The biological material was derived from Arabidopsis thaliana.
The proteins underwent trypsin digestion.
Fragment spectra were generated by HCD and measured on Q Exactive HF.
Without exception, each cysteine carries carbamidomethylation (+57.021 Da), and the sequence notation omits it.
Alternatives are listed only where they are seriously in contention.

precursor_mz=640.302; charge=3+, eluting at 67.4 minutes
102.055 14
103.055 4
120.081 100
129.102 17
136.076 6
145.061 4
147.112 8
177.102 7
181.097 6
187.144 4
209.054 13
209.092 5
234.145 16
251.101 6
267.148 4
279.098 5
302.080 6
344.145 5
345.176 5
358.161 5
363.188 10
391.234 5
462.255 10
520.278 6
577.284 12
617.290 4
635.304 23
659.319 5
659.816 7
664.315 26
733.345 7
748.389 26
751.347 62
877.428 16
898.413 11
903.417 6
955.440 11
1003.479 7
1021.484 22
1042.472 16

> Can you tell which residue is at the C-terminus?
Lysine, written K.

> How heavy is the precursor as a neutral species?
Subtract 1.00728 from the m/z and multiply the result by 3: 1917.884 Da.

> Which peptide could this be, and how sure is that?
KYVEDLESGFSSDVESK (99%)

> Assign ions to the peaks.
102.055 is imm(E), 120.081 is imm(F), 129.102 is y_1-H2O, 136.076 is imm(Y), 145.061 is internal SG, 147.112 is y_1, 234.145 is y_2, 344.145 is internal VED, 345.176 is y_3-H2O, 358.161 is internal EDL, 363.188 is y_3, 391.234 is b_3, 462.255 is y_4, 520.278 is b_4, 577.284 is y_5, 617.290 is b_5-H2O, 635.304 is b_5, 664.315 is y_6, 733.345 is y_7-H2O, 748.389 is b_6, 751.347 is y_7, 877.428 is b_7, 898.413 is y_8, 955.440 is y_9, 1003.479 is b_9-H2O, 1021.484 is b_9, 1042.472 is y_10

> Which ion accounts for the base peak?
Peak at m/z 120.081, assigned imm(F): the immonium ion of phenylalanine.

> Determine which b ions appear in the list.
b3, b4, b5, b6, b7 and b9.